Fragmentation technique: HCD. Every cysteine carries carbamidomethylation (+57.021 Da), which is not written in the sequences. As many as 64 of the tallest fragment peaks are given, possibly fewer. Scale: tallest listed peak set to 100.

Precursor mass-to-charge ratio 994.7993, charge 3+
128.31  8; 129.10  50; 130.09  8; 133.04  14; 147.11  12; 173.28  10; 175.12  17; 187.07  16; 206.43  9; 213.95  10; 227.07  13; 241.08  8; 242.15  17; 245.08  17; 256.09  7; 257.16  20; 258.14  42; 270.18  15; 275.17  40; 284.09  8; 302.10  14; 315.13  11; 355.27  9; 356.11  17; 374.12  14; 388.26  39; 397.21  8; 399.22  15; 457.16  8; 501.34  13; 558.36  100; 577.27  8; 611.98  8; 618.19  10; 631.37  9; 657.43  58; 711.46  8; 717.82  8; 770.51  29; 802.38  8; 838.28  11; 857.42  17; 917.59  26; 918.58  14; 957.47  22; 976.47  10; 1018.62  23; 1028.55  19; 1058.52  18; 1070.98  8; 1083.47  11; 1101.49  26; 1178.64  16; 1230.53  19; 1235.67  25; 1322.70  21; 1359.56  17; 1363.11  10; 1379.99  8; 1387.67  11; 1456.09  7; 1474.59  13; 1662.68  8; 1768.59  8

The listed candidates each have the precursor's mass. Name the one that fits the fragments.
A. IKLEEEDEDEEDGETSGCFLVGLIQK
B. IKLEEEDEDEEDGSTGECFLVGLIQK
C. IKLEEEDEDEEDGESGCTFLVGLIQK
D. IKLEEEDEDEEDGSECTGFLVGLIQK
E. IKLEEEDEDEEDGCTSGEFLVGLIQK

Option C: IKLEEEDEDEEDGESGCTFLVGLIQK.

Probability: 99%
Peak annotations:
* 558.36 = y(5)
* 657.43 = y(6)
* 129.10 = y(1)-H2O
* 258.14 = y(2)-NH3
* 275.17 = y(2)
* 388.26 = y(3)
* 770.51 = y(7)
* 1101.49 = b(9)
* 917.59 = y(8)
* 1235.67 = y(11)
* 1018.62 = y(9)
* 1322.70 = y(12)
* 257.16 = y(2)-H2O
* 1230.53 = b(10)
* 356.11 = internal-EED-H2O
* 1359.56 = b(11)
* 242.15 = internal-IQ
* 245.08 = internal-ED
* 857.42 = b(7)
* 187.07 = internal-GE
* 1178.64 = y(10)
* 270.18 = internal-LVG
* 133.04 = imm. C(cam)
* 374.12 = internal-EED
* 302.10 = internal-EDG
* 501.34 = y(4)
* 1474.59 = b(12)
* 227.07 = internal-ED-H2O
* 147.11 = y(1)
* 1083.47 = b(9)-H2O
* 355.27 = b(3)
* 284.09 = internal-EDG-H2O
* 130.09 = y(1)-NH3